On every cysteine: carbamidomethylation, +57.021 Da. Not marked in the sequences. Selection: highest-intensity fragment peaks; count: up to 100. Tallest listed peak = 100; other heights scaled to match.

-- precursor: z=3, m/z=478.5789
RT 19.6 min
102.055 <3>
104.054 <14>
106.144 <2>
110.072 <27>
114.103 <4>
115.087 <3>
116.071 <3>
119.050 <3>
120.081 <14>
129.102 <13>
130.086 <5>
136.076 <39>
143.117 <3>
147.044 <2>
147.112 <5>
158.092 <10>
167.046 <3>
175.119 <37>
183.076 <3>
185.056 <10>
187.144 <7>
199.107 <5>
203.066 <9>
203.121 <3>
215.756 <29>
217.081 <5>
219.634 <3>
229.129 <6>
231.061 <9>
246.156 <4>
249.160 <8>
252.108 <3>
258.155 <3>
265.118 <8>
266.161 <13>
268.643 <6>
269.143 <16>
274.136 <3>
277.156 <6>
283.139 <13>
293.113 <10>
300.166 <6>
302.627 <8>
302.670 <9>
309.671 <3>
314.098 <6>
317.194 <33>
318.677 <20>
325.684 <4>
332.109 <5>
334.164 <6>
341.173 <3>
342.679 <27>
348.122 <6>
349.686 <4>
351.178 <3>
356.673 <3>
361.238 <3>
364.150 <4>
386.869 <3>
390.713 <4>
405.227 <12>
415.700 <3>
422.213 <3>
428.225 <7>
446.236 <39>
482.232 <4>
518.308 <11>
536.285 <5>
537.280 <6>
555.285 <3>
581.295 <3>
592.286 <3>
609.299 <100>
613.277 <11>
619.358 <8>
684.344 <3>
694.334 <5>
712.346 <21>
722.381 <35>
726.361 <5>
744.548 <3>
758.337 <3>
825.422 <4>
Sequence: HKSEMVIYEAAR (almost certain, 99%)
Molecular formula: C62H100N18O19S; Share of listed intensity explained: 57%; Protein match: Coatomer subunit gamma (EmuJ_000129600, A0A087VZ69); Species: Echinococcus multilocularis
Fragment assignments:
Imm-E 102.055
Imm-M 104.054
Imm-H 110.072
Imm-Y 136.076
y1-NH3 158.092
y1 175.119
int. SE 217.081
y2-NH3 229.129
y2 246.156
int. IY-CO 249.160
int. YE-CO 265.118
b2 266.161
int. IY 277.156
int. YE 293.113
y3-NH3 300.166
y3 317.194
int. SEM 348.122
b6++ 356.673
int. YEA 364.150
y4-H2O 428.225
y4 446.236
b4 482.232
y5 609.299
b5 613.277
b6-H2O 694.334
b6 712.346
y6 722.381
b7 825.422

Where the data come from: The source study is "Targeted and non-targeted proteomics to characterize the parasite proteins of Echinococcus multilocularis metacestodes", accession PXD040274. Origin (species): Echinococcus multilocularis. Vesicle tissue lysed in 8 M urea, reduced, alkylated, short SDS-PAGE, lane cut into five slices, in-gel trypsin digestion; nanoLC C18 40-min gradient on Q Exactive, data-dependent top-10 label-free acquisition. Experimental condition: material: metacestode vesicle tissue; method: nanoLC C18, Q Exactive, data-dependent label-free. For digestion, trypsin was used. Ions fragmented via HCD.